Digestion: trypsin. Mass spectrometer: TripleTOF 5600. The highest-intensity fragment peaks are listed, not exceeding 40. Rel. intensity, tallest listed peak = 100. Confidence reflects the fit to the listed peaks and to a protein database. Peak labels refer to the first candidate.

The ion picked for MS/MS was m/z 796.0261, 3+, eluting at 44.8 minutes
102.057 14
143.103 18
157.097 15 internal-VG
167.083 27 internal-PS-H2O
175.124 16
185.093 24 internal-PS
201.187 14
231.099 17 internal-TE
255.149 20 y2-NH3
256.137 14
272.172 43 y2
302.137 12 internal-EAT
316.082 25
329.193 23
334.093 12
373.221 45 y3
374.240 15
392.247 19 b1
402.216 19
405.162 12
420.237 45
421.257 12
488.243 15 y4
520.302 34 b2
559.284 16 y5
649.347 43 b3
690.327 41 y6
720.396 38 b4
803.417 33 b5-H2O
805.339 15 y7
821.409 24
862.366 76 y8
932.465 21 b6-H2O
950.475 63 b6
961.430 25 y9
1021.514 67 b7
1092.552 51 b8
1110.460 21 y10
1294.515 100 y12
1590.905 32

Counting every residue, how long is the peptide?
The peptide is 20 residues long.

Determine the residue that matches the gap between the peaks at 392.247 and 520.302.
With a residue mass of 128.059, glutamine (Q) matches the gap of 128.055.

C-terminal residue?
Arginine, written R.

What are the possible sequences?
- (+304.21)-SQEATEAAPSC(+45.99)VGDMADTPR | 0.99

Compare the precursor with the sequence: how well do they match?
Referenced to the computed m/z of 796.0257, the error is +0.5 ppm.